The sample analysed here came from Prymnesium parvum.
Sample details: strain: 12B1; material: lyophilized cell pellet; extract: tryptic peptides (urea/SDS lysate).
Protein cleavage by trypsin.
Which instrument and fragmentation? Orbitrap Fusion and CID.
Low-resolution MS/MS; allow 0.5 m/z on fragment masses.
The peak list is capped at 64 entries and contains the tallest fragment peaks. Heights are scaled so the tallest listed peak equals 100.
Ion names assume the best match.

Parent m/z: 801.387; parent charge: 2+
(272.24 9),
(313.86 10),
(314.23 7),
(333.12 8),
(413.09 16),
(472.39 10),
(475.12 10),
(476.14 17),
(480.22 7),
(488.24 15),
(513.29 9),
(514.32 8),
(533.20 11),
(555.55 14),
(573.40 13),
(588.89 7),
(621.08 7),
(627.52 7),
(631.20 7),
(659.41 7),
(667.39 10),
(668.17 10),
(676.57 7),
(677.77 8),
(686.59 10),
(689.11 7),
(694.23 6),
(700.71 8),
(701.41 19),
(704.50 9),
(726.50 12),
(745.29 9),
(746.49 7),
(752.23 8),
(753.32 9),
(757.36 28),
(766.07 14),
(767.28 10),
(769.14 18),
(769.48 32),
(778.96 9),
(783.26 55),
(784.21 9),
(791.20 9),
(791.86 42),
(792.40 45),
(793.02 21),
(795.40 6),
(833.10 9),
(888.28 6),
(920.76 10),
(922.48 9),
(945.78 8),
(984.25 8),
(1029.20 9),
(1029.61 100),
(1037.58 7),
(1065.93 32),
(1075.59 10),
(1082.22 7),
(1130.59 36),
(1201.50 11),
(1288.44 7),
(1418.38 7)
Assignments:
476.14  y4
533.20  y5
689.11  y7
1029.61  y11
1130.59  y12
1201.50  y13
1288.44  y14
701.41  y15^2
314.23  b3
472.39  b5
573.40  b6
792.40  p-18^2
Hits: {"SLLSATPGGEGVGGDER": "99%"}
Modifications: none | Formula: C65H108N20O27 | Intensity explained: 31% | Precursor neutral mass: 1600.759 Da